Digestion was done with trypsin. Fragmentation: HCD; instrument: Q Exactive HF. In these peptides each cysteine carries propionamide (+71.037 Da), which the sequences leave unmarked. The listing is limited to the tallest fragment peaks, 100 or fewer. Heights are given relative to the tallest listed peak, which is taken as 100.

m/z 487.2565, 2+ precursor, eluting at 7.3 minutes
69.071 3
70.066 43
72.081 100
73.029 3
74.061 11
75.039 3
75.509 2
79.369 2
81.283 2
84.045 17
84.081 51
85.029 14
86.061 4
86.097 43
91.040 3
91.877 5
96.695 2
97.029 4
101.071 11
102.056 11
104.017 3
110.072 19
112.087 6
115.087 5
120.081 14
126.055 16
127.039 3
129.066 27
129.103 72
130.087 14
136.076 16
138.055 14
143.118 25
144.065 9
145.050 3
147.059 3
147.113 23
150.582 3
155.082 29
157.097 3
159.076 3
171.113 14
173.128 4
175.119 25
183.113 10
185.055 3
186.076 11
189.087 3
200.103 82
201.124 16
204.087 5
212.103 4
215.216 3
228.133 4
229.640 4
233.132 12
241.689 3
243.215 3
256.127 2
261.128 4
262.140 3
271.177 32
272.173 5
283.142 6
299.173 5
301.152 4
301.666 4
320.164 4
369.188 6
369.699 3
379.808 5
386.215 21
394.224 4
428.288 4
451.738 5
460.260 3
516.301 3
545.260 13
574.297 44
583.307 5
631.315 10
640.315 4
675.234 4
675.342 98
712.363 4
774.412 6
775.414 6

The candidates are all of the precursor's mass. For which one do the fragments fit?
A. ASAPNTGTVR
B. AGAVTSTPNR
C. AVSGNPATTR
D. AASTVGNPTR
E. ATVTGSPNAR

Candidate B. Matched fragment ions of the b and y series: 3 for A, 9 for B, 3 for C, 2 for D and 3 for E.

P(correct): 99%
Matched peaks:
72.08 imm(V)
675.34 y6
200.10 b3
574.30 y5
70.07 imm(P)
271.18 a4
129.07 b2
175.12 y1
143.12 AV-28 internal
386.22 y3
201.12 VT internal
171.11 AV internal
74.06 imm(T)
101.07 a2
183.11 VT-18 internal
112.09 imm(R-17)
369.19 y3-17
774.41 y7
451.74 y9^2
299.17 b4
212.10 PN internal
173.13 VT-28 internal
228.13 GAV internal
189.09 TS internal